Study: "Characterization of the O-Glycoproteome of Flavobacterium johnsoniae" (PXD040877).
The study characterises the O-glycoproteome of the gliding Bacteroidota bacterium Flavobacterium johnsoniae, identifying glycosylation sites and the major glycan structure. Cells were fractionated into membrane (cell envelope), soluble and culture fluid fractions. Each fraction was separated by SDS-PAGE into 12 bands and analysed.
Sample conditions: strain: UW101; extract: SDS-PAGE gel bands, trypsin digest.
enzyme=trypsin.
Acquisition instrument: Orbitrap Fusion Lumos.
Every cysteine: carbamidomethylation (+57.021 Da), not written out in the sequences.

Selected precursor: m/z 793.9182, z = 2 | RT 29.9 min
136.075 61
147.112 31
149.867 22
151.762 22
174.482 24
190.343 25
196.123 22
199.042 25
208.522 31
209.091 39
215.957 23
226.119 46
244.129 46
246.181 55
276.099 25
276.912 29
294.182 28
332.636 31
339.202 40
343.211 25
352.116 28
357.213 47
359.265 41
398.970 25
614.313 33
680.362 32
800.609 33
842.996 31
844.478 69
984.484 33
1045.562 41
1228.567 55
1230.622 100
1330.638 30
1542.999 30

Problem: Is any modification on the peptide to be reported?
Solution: Yes. On the peptide: deamidation on N8.

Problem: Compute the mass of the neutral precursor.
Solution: In daltons, 1585.822, from (m/z − 1.00728) × 2.

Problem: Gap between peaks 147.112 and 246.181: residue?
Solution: Difference 99.069, in line with valine (V) (residue mass 99.068).

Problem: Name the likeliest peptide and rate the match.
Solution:
1) DKLGEAEN(deam)GDVVLVK	fairly high, 85%

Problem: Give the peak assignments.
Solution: 147.112 [y1]; 226.119 [b2-H2O]; 244.129 [b2]; 246.181 [y2]; 339.202 [b3-H2O]; 357.213 [b3]; 359.265 [y3]; 614.313 [b6]; 844.478 [y8]; 1228.567 [b12]; 1230.622 [y12]